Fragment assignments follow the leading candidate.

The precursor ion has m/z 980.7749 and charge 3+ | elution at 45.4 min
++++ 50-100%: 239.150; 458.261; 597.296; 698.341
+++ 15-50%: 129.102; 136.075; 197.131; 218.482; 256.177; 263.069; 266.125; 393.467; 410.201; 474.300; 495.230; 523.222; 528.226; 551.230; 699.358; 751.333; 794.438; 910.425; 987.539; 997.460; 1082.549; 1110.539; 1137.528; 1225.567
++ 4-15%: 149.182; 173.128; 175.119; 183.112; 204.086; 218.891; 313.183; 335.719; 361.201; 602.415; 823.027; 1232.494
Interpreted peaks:
b(2)	256.177
b(5)	597.296
b(6)	698.341
b(8)	910.425
b(9)	997.460
b(10)	1110.539
b(11)	1225.567
y(7)-NH3	751.333
b(2)-NH3	239.150
a(10)	1082.549
internal HQEQ	523.222
internal PDSLD	528.226
Suggested sequence: VRPEDTPDSLDM[Oxidation]ADGDTLEVHQEQIGG - strong
Mods: oxidation on M12
Calculated mass: 2939.3091 Da
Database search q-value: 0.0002

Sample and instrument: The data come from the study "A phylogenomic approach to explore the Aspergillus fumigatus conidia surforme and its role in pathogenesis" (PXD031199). Sample details: material: conidial surface peptides (trypsin shaving); medium: potato dextrose agar. The proteins had been digested by trypsin. Acquisition instrument: Q Exactive HF.